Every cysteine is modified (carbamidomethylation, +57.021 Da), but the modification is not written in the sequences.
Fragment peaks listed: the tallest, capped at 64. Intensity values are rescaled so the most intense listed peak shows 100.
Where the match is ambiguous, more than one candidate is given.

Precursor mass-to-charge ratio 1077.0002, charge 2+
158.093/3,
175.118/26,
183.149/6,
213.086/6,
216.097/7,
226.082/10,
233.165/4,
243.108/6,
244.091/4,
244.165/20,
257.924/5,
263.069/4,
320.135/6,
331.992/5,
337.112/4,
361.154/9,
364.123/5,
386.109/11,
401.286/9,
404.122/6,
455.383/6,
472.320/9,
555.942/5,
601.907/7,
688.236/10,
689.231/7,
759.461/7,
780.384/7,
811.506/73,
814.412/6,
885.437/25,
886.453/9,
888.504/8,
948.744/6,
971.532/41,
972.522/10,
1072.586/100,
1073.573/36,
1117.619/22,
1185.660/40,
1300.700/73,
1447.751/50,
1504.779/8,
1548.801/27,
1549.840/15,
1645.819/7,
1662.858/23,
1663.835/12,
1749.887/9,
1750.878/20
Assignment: ENCSNTFDITCPELALIR
Conf.: 0.99
Not ruled out: nothing close
Modifications: only the fixed ones
Mass error: -3.3 ppm
Share of listed intensity explained: 65%
Bonds covered: 13 of 17
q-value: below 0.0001
Neutral mass: 2151.986 Da
Residues the ladder does not order: E1-N2, P12-L14
Matched peaks: {"y1-NH3+": 158.093, "y1+": 175.118, "a2+": 216.097, "b2-H2O+": 226.082, "b2+": 244.091, "b3-H2O+": 386.109, "y3+": 401.286, "b3+": 404.122, "y4+": 472.320, "b6-H2O+": 688.236, "b6-NH3+": 689.231, "y7+": 811.506, "y8+": 971.532, "y9+": 1072.586, "y10+": 1185.660, "y11+": 1300.700, "y12+": 1447.751, "y13+": 1548.801, "y14-NH3+": 1645.819, "y14+": 1662.858, "y15+": 1749.887}

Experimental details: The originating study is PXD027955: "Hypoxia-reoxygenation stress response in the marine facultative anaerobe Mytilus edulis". The sample was taken from Mytilus edulis. Conditions of this sample: material: digestive gland mitochondria; extract: phosphoprotein enrichment; treatment: normoxic control. Cleaved with trypsin. Data acquired on Q Exactive.